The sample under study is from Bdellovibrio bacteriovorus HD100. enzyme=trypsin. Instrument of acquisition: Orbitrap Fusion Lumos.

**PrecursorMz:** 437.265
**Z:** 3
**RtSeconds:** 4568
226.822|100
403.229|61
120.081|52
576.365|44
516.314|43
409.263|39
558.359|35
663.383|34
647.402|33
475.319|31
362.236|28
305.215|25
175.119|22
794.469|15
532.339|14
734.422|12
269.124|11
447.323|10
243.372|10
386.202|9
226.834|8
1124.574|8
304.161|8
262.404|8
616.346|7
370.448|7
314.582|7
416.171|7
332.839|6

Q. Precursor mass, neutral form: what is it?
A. From (m/z − 1.00728) × 3 we get 1308.773 Da.

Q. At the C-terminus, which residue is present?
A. It is arginine (R).

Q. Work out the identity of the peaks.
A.
ion	m/z
y(1)	175.119
y(2)	304.161
y(3)	403.229
y(4)	516.314
y(5)	663.383
y(6)	734.422
b(1)	362.236
b(2)	475.319
b(3)	576.365
b(4)	647.402
b(5)	794.469
y(3)-NH3	386.202
b(3)-H2O	558.359
a(2)	447.323
imm F	120.081
intact tag	305.215

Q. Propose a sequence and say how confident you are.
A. (tmtpro)-GITAFIVER
Posterior probability: 99%

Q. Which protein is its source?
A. Short/branched chain specific acyl-CoA dehydrogenase, mitochondrial (Bd1973, Q6MLN4), residues 188 to 196.

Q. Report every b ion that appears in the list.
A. b1, b2, b3, b4 and b5.

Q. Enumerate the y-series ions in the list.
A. y1, y2, y3, y4, y5 and y6.

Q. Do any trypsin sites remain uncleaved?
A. None present.